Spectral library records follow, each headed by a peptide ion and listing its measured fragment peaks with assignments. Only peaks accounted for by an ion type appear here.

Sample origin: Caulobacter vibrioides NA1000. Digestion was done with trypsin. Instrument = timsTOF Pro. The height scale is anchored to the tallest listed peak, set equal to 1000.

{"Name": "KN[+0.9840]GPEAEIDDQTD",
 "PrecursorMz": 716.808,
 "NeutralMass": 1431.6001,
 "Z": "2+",
 "m_z": [840.41,527.25,727.32,708.30,1070.47,1198.52,1281.55,641.28,650.29,235.09,575.19,598.28,472.21,707.80,955.44,706.29,599.76,460.17,835.34,535.73,478.22,938.41,473.19,298.14],
 "i": [1000,929,799,743,561,528,500,494,467,340,323,302,284,274,203,126,110,104,104,98,96,86,85,82],
 "ion": ["b8","b5","b7","p-17^2+","b10","b11","b12-18","b12-18^2+","b12^2+","y2","y5-18","b6","internal-IDDQ","p-18^2+","b9","y6","b11^2+","y4-18","y7","b10^2+","b9^2+","b9-17","internal-EIDD","internal-PEA"]}
Probability: 0.95

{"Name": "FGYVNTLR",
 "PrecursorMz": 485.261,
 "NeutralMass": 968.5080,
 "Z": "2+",
 "m_z": [503.29,822.45,602.36,765.42,368.16,389.25,288.20,585.34,372.22,584.35,805.43,478.23,340.16],
 "i": [1000,908,690,492,100,67,66,63,40,38,36,33,24],
 "ion": ["y4","y7","y5","y6","b3","y3","y2","y5-17","y3-17","y5-18","y7-17","internal-YVNT","a3"]}
Probability: 0.99

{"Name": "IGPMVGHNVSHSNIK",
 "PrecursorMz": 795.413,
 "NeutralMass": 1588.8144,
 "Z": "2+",
 "m_z": [1589.82,1092.56,1419.72,1443.72,1476.73,1330.64,786.41,898.47,784.43,1035.53,470.28,685.37,461.27,498.27,399.21,692.35,596.32,268.16,657.32,598.34,656.82,374.23,452.23],
 "i": [1000,111,93,79,72,64,63,39,39,36,35,34,33,32,28,26,19,14,13,13,13,13,13],
 "ion": ["p","y10","y13","b14","y14","b13","p-18^2+","y8","y7","y9","a5","y6","y4","b5","b4","b7","y11^2+","b3","b13-17^2+","y5","b13-18^2+","y3","internal-HSNI"]}
Probability: 0.99